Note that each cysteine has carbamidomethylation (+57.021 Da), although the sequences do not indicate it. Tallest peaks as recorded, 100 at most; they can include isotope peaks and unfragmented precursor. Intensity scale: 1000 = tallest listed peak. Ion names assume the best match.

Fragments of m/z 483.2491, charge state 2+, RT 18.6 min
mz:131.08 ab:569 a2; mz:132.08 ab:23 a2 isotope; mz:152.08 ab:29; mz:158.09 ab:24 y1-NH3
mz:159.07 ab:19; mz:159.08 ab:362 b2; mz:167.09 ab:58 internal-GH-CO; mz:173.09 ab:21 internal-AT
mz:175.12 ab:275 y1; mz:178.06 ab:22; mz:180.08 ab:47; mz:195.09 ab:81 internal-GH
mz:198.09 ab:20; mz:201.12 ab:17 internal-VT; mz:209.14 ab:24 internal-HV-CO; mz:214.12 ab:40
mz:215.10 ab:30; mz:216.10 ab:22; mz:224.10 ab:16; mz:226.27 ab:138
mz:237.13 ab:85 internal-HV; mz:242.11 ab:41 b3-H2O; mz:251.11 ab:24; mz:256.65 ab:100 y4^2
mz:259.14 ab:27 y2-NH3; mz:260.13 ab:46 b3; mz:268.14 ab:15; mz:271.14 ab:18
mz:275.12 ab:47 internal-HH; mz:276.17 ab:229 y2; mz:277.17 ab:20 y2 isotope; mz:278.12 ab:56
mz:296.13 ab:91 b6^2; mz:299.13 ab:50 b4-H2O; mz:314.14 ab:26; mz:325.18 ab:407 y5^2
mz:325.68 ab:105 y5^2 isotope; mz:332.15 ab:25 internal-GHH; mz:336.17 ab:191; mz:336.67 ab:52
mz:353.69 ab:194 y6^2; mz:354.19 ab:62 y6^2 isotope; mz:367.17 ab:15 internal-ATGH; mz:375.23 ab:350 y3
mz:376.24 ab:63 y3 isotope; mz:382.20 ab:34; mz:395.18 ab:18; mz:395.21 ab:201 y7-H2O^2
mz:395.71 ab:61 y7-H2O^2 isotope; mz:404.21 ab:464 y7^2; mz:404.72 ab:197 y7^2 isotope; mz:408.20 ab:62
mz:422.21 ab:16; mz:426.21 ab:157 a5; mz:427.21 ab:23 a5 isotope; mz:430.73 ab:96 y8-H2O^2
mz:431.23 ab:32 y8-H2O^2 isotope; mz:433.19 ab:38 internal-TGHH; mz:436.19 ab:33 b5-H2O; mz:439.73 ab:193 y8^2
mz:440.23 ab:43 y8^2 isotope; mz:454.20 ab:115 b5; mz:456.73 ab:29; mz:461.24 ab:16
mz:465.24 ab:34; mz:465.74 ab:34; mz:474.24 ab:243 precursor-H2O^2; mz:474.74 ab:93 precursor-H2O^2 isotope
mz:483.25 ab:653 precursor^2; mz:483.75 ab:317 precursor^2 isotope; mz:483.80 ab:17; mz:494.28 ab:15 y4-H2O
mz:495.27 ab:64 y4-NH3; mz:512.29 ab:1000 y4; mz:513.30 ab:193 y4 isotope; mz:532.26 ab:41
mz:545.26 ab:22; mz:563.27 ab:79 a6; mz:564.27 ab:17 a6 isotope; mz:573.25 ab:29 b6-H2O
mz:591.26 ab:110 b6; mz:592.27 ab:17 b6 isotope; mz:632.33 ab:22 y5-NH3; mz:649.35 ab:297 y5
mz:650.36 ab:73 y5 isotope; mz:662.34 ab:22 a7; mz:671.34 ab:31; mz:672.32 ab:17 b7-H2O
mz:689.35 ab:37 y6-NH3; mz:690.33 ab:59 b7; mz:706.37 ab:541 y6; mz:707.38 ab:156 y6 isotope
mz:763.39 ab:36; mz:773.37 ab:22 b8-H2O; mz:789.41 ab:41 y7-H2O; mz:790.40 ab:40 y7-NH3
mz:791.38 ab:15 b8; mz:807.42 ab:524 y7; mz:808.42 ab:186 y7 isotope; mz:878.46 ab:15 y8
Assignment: SATGHHVTR (0.99)
Monoisotopic mass: 964.4839 Da
Matched intensity: 90%
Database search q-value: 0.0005
Measured neutral mass: 964.484 Da
Peptide ends: one end was not made by the enzyme

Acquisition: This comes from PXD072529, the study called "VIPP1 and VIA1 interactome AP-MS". Organisms in this study: Synechocystis sp. PCC 6803 and Chlamydomonas reinhardtii. Sample details: extract: co-immunoprecipitation eluate, in-gel trypsin digest. Protease: trypsin. The fragmentation method was HCD.